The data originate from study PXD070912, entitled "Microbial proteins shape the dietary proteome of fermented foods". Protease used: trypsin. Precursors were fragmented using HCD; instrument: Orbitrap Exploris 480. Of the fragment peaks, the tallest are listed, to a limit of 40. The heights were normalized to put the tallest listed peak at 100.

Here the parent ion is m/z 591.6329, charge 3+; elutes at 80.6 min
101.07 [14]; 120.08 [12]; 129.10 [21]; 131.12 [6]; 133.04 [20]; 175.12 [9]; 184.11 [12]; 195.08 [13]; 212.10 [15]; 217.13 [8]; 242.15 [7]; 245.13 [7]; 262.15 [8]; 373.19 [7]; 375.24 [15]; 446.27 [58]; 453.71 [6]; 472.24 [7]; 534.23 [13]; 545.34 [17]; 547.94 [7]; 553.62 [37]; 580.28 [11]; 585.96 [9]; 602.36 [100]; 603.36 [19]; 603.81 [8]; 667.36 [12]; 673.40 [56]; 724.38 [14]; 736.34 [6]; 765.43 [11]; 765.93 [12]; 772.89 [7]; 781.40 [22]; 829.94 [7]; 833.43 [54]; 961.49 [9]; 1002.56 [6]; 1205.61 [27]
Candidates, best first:
- NPNNKPFQC[+57.0215]AGVALSR: 0.99
Mods: carbamidomethylation on C9 | Elemental formula: C75H121N25O23S | Matched intensity: 79% | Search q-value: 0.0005 | Specificity: one end was not made by the enzyme | Stretches of unproven order: P6-F7
Fragment annotation:
m/z 602.36: y6
m/z 446.27: y4
m/z 673.40: y7
m/z 833.43: y8
m/z 553.62: y15+++
m/z 1205.61: y11
m/z 781.40: y14++
m/z 133.04: imm. C(cam)
m/z 545.34: y5
m/z 375.24: y3
m/z 212.10: b2
m/z 724.38: y13++
m/z 101.07: imm. Q
m/z 195.08: b2-NH3
m/z 120.08: imm. F
m/z 667.36: y12++
m/z 184.11: a2
m/z 175.12: y1
m/z 961.49: y9
m/z 585.96: p-NH3+++
m/z 262.15: y2
m/z 373.19: internal PFQ
m/z 472.24: y9-H2O++
m/z 245.13: y2-NH3
m/z 772.89: y14-NH3++